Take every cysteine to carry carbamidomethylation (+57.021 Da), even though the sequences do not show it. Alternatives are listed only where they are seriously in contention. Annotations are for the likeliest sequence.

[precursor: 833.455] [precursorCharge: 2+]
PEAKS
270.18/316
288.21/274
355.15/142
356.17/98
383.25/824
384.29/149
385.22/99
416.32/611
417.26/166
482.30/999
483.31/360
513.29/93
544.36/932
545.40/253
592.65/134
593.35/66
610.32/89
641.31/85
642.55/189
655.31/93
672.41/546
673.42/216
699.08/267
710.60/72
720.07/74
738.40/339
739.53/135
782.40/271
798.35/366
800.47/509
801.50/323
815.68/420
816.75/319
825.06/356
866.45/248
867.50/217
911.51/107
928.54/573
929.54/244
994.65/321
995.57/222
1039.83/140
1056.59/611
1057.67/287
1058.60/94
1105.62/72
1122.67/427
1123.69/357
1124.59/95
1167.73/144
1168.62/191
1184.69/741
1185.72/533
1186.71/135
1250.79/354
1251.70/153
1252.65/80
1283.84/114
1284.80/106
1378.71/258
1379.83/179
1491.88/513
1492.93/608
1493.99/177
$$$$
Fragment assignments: 288.21 (y2 +LR) | 416.32 (y3 +Q) | 544.36 (y4 +Q) | 672.41 (y5 +Q) | 800.47 (y6 +Q) | 928.54 (y7 +Q) | 1056.59 (y8 +Q) | 1184.69 (y9 +Q) | 1283.84 (y10 +V) | 642.55 (y10^2) | 699.08 (y11^2 +L) | 270.18 (b2 +(+27.99)-QL) | 383.25 (b3 +L) | 482.30 (b4 +V) | 610.32 (b5 +Q) | 738.40 (b6 +Q) | 866.45 (b7 +Q) | 994.65 (b8 +Q) | 1122.67 (b9 +Q) | 1250.79 (b10 +Q) | 1378.71 (b11 +Q) | 1491.88 (b12 +L) | 655.31 (y5-17) | 911.51 (y7-17) | 593.35 (b5-17) | 1105.62 (b9-17) | 355.15 (a3) | 710.60 (a6) | 384.29 (b3 iso1) | 417.26 (y3 iso1) | 483.31 (b4 iso1) | 545.40 (y4 iso1) | 673.42 (y5 iso1) | 739.53 (b6 iso1) | 801.50 (y6 iso1) | 929.54 (y7 iso1) | 995.57 (b8 iso1) | 1057.67 (y8 iso1) | 1123.69 (b9 iso1) | 1185.72 (y9 iso1) | 1251.70 (b10 iso1) | 1284.80 (y10 iso1)
Suggested sequence: (+27.99)-QLLVQQQQQQQLR
Conf.: 0.90
Could also be: none found
Monoisotopic mass: 1664.8958 Da; Bond coverage: 11 of 12; Protein: SWI/SNF chromatin-remodeling complex subunit SNF5 (SNF5, P18480); Position in protein: 188-200; Organism: Saccharomyces cerevisiae; Order not fixed by the main ion series: Q1-L2

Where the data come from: Biological source: Saccharomyces cerevisiae. Sample conditions: material: Snf2-GFP affinity purification; extract: GFP nanobody pull-down, in-gel trypsin digest. Peptides were generated by digestion with trypsin. Tandem mass spectra were obtained on Orbitrap Fusion. Fragments were measured at unit resolution, so match them within 0.5 m/z.